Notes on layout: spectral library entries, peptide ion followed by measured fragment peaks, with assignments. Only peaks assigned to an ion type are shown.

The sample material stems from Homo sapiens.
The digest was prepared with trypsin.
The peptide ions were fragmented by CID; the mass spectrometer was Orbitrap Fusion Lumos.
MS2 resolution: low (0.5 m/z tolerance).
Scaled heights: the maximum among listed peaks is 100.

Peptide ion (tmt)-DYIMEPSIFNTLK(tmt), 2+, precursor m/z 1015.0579
345.2 12 b1
376.3 19 y1
480.3 14 a2
489.3 7 y2
508.2 23 b2
509.2 10 b2 13C
590.4 10 y3
593.4 11 a3
621.4 35 b3
622.3 17 b3 13C
704.5 10 y4
752.3 45 b4
753.3 21 b4 13C
851.6 19 y5
853.5 20 a5
881.4 99 b5
978.6 7 b6
1131.7 13 y8-NH3
1148.7 100 y8
1277.8 16 y9
1408.7 16 y10
1522.7 17 b11-H2O
Certainty: 99%

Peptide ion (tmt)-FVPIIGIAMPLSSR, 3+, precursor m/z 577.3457
377.2 3 b1
428.9 8 y8-H2O^2 or b6^2
466.5 3 y9^2
485.5 44 b7^2
521.1 100 b8^2
559.3 37 y5
560.3 13 y5 13C
586.4 6 b9^2
686.4 3 b4
687.4 1 b4 13C
690.3 20 y6
761.4 12 y7
762.4 4 y7 13C
799.5 2 b5
856.5 9 b6
857.5 6 b6 13C
931.5 2 y9
932.4 1 y9 13C
1040.7 1 b8
Certainty: 99%

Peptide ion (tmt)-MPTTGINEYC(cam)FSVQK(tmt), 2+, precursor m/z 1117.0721
361.2 18 b1
376.2 9 y1
504.4 24 y2
559.3 9 b3
690.5 26 y4
717.3 18 b5
802.5 10 a6
830.4 20 b6
837.5 30 y5
916.6 14 a7
937.0 59 y14^2
944.6 9 b7
997.5 37 y6
1073.6 32 b8
1108.3 9 prec-H2O^2
1160.6 31 y7
1161.6 12 y7 13C
1236.6 23 b9
1289.5 16 y8
1396.6 11 b10
1403.7 48 y9
1404.6 8 y9 13C
1543.8 8 b11
1573.8 24 y11
1674.7 11 y12
1857.8 11 b14
1872.9 100 y14
1873.8 11 y14 13C
Certainty: 99%